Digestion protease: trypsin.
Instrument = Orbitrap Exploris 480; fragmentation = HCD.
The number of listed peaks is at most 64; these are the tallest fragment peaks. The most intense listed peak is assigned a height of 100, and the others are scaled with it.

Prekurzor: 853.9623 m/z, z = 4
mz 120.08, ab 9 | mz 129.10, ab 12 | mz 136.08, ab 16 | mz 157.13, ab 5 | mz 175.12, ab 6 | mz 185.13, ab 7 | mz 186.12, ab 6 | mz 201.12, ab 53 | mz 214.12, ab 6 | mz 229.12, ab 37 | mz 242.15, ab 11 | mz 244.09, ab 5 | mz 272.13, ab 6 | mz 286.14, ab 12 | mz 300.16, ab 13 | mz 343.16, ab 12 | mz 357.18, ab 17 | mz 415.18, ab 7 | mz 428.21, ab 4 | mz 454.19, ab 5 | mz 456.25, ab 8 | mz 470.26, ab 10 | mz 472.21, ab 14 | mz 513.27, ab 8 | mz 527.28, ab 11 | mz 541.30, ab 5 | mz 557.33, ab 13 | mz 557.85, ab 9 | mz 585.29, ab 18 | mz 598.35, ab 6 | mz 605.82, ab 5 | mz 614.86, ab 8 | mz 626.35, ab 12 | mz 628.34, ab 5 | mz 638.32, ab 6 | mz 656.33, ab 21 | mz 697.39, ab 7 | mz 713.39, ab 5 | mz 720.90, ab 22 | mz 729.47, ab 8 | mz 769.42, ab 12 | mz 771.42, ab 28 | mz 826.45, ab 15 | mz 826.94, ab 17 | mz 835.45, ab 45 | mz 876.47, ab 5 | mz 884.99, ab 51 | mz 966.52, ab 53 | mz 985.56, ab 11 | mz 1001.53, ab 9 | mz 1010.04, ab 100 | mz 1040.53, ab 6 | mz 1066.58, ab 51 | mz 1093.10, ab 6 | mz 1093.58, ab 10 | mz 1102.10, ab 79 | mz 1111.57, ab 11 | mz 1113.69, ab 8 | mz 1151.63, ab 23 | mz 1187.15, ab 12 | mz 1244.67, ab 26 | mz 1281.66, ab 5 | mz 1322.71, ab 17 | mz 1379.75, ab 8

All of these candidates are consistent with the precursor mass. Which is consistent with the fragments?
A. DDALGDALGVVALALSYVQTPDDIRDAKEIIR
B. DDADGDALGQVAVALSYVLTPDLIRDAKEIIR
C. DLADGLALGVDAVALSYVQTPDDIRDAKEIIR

Select C (DLADGLALGVDAVALSYVQTPDDIRDAKEIIR). Ion matches (b and y): 16 for A, 4 for B and 27 for C.

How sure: 0.99
Fragment ions:
175.12 → y1
729.47 → y6
1113.69 → y9
557.33 → y9++
614.86 → y10++
720.90 → y12++
771.42 → y13++
835.45 → y14++
884.99 → y15++
966.52 → y16++
1010.04 → y17++
1066.58 → y18++
1102.10 → y19++
1151.63 → y20++
1187.15 → y21++
1244.67 → y22++
1322.71 → y24++
229.12 → b2
300.16 → b3
415.18 → b4
472.21 → b5
585.29 → b6
656.33 → b7
769.42 → b8
1040.53 → b11
1111.57 → b12
1281.66 → b14
826.45 → y14-H2O++
826.94 → y14-NH3++
876.47 → y15-NH3++
1001.53 → y17-NH3++
1093.10 → y19-H2O++
1093.58 → y19-NH3++
454.19 → b5-H2O
638.32 → b7-H2O
201.12 → a2
628.34 → a7
157.13 → internal LA-CO
185.13 → internal LA
242.15 → internal GLA
244.09 → internal ADG
272.13 → internal GVD
286.14 → internal DGL
343.16 → internal GVDA
357.18 → internal LADG
136.08 → imm Y